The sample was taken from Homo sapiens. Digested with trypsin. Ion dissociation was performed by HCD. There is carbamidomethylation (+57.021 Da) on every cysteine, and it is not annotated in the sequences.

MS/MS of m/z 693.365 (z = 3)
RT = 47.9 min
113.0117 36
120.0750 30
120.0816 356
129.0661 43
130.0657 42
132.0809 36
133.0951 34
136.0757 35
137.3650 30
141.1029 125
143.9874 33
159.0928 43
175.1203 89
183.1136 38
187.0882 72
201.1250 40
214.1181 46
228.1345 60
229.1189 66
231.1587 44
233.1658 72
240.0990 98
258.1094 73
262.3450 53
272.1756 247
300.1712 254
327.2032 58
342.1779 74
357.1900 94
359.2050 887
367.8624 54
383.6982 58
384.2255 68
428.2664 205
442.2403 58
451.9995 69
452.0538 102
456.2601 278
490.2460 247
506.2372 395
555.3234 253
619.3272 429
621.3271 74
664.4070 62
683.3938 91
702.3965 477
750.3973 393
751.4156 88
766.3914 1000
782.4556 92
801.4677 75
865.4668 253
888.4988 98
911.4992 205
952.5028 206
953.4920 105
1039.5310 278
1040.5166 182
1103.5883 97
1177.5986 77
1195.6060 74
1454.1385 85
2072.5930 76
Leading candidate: LWGVINVEQSSVFLM(ox)PSR
Confidence: confident
Monoisotopic mass: 2077.0666 Da; Explained intensity: 75%; Bonds covered: 14 of 17; Protein's organism: Homo sapiens; Measured neutral mass: 2077.073 Da
Peak annotations: 120.0816: immonium F; 159.0928: immonium W; 175.1203: y1; 201.1250: VE-CO internal; 214.1181: NV internal; 228.1345: IN internal; 229.1189: VE internal; 240.0990: EQ-H2O internal; 258.1094: EQ internal; 272.1756: a2; 300.1712: b2; 327.2032: VIN internal; 342.1779: y3-NH3; 357.1900: b3; 359.2050: y3; 383.6982: y6²⁺; 384.2255: GVIN internal; 428.2664: a4; 442.2403: y4-CH4SO; 456.2601: b4; 506.2372: y4; 555.3234: y5-CH4SO; 619.3272: y5; 683.3938: b6; 702.3965: y6-CH4SO; 766.3914: y6; 782.4556: b7; 801.4677: y7-CH4SO; 865.4668: y7; 888.4988: y8-CH4SO; 911.4992: b8; 952.5028: y8; 1039.5310: y9; 1103.5883: y10-CH4SO; 1195.6060: b11-H2O